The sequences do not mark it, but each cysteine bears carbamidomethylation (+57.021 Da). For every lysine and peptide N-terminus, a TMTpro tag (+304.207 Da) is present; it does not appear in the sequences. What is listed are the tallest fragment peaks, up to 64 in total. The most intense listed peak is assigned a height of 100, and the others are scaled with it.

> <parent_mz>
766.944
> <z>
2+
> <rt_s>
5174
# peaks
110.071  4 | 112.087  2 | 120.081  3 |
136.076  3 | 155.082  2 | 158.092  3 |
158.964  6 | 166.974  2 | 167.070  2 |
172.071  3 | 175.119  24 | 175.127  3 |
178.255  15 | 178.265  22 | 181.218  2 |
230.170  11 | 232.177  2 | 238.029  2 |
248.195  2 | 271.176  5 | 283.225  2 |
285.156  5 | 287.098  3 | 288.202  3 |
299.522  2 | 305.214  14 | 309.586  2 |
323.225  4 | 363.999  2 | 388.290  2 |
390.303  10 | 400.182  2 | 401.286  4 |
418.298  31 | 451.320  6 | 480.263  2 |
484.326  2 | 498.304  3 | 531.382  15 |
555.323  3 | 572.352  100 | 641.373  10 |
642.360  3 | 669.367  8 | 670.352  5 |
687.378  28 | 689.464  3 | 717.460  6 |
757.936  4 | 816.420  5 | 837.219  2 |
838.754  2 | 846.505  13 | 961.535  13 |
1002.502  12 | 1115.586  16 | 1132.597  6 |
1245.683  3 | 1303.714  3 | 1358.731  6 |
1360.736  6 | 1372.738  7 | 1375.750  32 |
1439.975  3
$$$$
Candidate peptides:
#1 LLWEN(+0.98)GNLLR (prob. 0.99)
Modified residues: deamidation on N5; Molecular formula: C64[13C]7H114N16[15N]2O19; Explained intensity: 64%; Cleavages seen: 8 of 9; Order not shown by the fragments: G6-N7
Assigned peaks: 112.087 imm. R-NH3 | 158.092 y1-NH3 | 172.071 internal GN | 175.119 y1 | 271.176 y2-NH3 | 285.156 internal GNL | 287.098 internal N(+0.98)GN | 288.202 y2 | 305.214 cleaved tag | 390.303 a1 | 400.182 internal N(+0.98)GNL | 401.286 y3 | 418.298 b1 | 498.304 y4-NH3 | 531.382 b2 | 555.323 y5-NH3 | 572.352 y5 | 670.352 y6-NH3 | 687.378 y6 | 689.464 a3 | 717.460 b3 | 757.936 prec-H2O^2 | 816.420 y7 | 846.505 b4 | 961.535 b5 | 1002.502 y8 | 1115.586 y9 | 1132.597 b7 | 1245.683 b8

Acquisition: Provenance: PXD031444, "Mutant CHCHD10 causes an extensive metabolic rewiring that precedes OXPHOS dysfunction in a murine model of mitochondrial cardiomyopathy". The biological material was derived from Mus musculus. Sample details: material: heart. The peptides come from proteins digested with trypsin. MS/MS on Orbitrap Fusion Lumos, fragmentation by HCD.